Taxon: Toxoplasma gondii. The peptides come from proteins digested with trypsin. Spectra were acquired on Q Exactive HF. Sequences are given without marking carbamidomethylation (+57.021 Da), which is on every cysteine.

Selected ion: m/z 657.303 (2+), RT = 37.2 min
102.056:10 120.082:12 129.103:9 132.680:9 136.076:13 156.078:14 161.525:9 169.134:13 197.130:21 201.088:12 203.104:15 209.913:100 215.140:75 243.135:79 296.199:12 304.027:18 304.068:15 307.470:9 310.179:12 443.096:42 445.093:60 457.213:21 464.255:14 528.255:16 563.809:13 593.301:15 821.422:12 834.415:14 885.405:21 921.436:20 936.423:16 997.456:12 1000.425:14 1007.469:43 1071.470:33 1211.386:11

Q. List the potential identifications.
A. IEADDIEAM(ox)YK (firm, 99%)

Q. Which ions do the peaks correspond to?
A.
| m/z | ion |
|---|---|
| 102.056 | E immonium |
| 129.103 | y1-H2O |
| 136.076 | Y immonium |
| 215.140 | a2 |
| 243.135 | b2 |
| 310.179 | y2 |
| 457.213 | y3 |
| 464.255 | y4-CH4SO |
| 528.255 | y4 |
| 885.405 | y7 |
| 1000.425 | y8 |
| 1007.469 | y9-CH4SO |
| 1071.470 | y9 |

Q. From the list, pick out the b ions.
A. b2.

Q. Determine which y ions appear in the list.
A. y2, y3, y4, y7, y8 and y9.